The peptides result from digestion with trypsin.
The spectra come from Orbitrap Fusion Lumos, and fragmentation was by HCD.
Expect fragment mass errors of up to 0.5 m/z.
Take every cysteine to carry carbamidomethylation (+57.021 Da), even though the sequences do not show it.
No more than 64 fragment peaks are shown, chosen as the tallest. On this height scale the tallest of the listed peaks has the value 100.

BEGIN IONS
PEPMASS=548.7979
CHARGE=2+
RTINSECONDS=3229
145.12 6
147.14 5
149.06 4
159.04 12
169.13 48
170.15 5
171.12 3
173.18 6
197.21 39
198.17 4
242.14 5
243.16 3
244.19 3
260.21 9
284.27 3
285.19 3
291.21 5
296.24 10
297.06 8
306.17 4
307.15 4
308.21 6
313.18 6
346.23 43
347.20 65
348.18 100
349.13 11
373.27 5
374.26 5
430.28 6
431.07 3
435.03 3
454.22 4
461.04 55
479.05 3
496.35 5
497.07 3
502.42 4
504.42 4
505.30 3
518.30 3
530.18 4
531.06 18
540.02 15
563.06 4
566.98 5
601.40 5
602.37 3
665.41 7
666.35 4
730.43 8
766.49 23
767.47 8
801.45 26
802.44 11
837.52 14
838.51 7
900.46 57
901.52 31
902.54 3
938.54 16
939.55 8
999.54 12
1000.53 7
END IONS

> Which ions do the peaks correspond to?
147.14 -> y1, 373.27 -> y3, 502.42 -> y4, 665.41 -> y5, 766.49 -> y6, 837.52 -> y7, 938.54 -> y8, 159.04 -> b2, 461.04 -> y8-H2O 2+, 313.18 -> b4-H2O, 260.21 -> b3 or y2, 540.02 -> precursor-H2O 2+, 666.35 -> y5 isotope, 767.47 -> y6 isotope, 838.51 -> y7 isotope, 939.55 -> y8 isotope

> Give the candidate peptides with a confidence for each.
SATATYELLK
How sure: high, 99%
Could also be: none

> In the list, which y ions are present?
y1, y3, y4, y5, y6, y7 and y8.

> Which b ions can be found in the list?
b2.

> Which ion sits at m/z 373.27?
m/z 373.27 is y3: the last 3 residues (LLK), charge 1+.

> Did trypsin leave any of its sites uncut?
Zero.